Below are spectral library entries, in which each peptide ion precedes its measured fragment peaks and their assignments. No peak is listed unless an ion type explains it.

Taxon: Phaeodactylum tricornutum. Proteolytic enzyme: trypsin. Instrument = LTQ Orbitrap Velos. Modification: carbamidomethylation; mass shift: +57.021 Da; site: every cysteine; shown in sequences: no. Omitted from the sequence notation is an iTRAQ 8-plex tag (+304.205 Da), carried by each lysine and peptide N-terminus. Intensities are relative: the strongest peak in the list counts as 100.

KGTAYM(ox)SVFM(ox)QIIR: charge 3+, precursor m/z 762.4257
741.089|100 = precursor-CH4SO³⁺, 175.119|17 = y1,
369.257|12 = b1²⁺, 483.810|12 = b4²⁺,
565.344|12 = b5²⁺, 305.208|8 = whole tag,
759.449|8 = y6-CH4SO, 448.291|8 = b3²⁺,
682.376|6 = b7²⁺, 731.907|6 = b8²⁺,
397.766|6 = b2²⁺, 638.858|6 = b6²⁺,
991.012|5 = b12-NH3²⁺, 823.442|5 = y6,
1484.745|5 = y13-CH4SO, 1009.555|4 = y8,
922.507|4 = y7, 136.076|4 = imm(Y),
101.071|3 = imm(Q)
Reliability: 99%

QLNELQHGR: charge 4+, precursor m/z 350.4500
427.217|100 = y7²⁺, 433.266|89 = b1,
483.759|75 = y8²⁺, 497.258|65 = y4,
369.199|60 = y3, 610.341|56 = y5,
101.071|44 = imm(Q), 361.190|32 = y6-H2O²⁺,
853.427|31 = y7, 739.385|30 = y6,
232.141|29 = y2, 475.245|28 = y8-NH3²⁺,
418.706|27 = y7-NH3²⁺, 370.196|22 = y6²⁺
Reliability: 99%

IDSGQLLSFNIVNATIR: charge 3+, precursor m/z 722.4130
805.431|100 = b5, 673.399|67 = y6,
1134.626|67 = y10, 918.513|59 = b6,
900.526|39 = y8, 175.119|27 = y1,
418.292|27 = b1, 574.329|26 = y5,
1047.590|24 = y9, 305.209|23 = whole tag,
786.481|20 = y7, 533.321|19 = b2,
1247.709|19 = y11, 1031.604|16 = b7,
1100.617|16 = b8-H2O, 620.351|12 = b3,
677.372|10 = b4, 1118.631|9 = b8,
1117.602|9 = y10-NH3, 890.528|8 = a6,
207.112|8 = internal-SF-CO, 235.105|6 = internal-SF,
460.291|6 = y4, 777.437|5 = a5
Reliability: 99%

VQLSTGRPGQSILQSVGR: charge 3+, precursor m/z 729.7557
892.493|100 = y17²⁺, 404.278|50 = b1,
1141.630|33 = y11, 828.463|29 = y16²⁺,
771.917|26 = y15²⁺, 724.086|21 = precursor-NH3³⁺,
175.119|21 = y1, 532.335|21 = b2,
523.815|20 = b7²⁺, 723.758|14 = precursor-H2O³⁺,
764.938|12 = b12²⁺, 883.984|10 = y17-NH3²⁺,
929.025|9 = b15²⁺, 645.423|9 = b3,
885.520|8 = b14²⁺, 821.487|7 = b13²⁺,
158.092|7 = y1-NH3, 659.379|7 = y6,
376.281|7 = a1, 1029.597|7 = b7-NH3,
215.114|7 = y2-NH3, 571.321|6 = y11²⁺,
546.304|6 = y5, 677.883|6 = y13²⁺,
859.498|6 = y8, 883.481|6 = y17-H2O²⁺
Reliability: 99%